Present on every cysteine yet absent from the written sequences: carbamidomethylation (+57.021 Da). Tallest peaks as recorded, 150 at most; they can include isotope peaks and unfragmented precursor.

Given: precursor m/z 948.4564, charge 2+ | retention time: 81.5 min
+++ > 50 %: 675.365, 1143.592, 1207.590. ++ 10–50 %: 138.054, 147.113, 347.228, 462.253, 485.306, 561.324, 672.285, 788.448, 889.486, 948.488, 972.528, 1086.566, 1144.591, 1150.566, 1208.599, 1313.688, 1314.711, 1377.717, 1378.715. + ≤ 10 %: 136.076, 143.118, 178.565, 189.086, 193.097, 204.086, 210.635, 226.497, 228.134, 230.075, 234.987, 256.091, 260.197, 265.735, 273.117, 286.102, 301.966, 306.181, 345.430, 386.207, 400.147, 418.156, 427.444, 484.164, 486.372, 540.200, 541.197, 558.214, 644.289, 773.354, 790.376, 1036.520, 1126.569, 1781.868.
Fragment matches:
147.113 y1 +K
260.197 y2 +L
347.228 y3 +S
462.253 y4 +D
561.324 y5 +V
675.365 y6 +N
788.448 y7 +I
889.486 y8 +T
1036.520 y9 +M[Oxidation]
1150.566 y10 +N
1207.590 y11 +G
1377.717 y13 +GI
189.086 b2 +TS
418.156 b4 +DN
972.528 y9-CH4SO
1143.592 y11-CH4SO
286.102 b3-H2O
400.147 b4-H2O
558.214 b6-H2O
672.285 b7-NH3
228.134 internal-IN
230.075 internal-DN
273.117 internal-NTG
1144.591 y11-CH4SO isotope
1208.599 y11 isotope
1378.715 y13 isotope
Proposed sequence: TSDNTGIGNM[Oxidation]TINVDSLK
Match probability: 99%
Modifications: oxidation on M10; Mass error: +2.1 ppm; Intensity explained: 68%; Bonds covered: 14 of 17; Protein: REL (MEDL_2397, A0A8S3PVQ6); Residues: 450-467

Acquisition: Sample organism: Mytilus edulis. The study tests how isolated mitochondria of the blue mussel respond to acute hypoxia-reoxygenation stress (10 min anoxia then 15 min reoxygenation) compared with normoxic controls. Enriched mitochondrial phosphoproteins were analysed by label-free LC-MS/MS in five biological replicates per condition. The sample: material: digestive gland mitochondria; extract: phosphoprotein enrichment; treatment: hypoxia-reoxygenation (10 min anoxia, 15 min reoxygenation). Protein digestion was performed with trypsin. What were the spectra measured on? Q Exactive.